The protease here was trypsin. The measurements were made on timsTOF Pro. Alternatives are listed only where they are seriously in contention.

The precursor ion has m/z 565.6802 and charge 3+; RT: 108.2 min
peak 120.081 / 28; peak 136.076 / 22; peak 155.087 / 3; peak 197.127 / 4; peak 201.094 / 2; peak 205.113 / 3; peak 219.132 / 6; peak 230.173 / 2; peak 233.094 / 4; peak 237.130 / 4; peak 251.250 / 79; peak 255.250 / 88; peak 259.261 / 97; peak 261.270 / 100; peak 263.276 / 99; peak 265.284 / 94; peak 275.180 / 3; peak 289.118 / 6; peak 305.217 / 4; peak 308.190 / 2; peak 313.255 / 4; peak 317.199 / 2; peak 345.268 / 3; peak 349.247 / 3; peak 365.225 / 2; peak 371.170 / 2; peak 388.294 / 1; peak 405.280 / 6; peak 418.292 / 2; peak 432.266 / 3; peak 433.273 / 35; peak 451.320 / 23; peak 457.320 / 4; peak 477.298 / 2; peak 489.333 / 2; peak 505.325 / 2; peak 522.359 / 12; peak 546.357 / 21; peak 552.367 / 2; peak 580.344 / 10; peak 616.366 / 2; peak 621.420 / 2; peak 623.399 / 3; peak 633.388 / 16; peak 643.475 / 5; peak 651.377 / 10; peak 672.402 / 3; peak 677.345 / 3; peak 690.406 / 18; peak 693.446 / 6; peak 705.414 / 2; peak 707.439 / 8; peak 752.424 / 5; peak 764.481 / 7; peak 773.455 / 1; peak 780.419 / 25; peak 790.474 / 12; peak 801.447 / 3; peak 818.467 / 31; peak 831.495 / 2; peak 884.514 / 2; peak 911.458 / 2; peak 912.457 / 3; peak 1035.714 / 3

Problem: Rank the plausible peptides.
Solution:
  (tmtpro)-QLSGQLAELK(tmtpro) (99%)

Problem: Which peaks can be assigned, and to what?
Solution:
405.280 → a1+
433.273 → b1+
451.320 → y1+
546.357 → b2+
616.366 → b3-NH3+
633.388 → b3+
672.402 → b4-H2O+
690.406 → b4+
693.446 → y3+
764.481 → y4+
790.474 → a5+
801.447 → b5-NH3+
818.467 → b5+
Looks chimeric with: (tmtpro)-QFAEMYVAK(tmtpro), charge 3, m/z 565.65; its peaks: y2+ 522.359, b2+ 580.344, y3+ 621.420, b3+ 651.377, b4+ 780.419, b5+ 911.458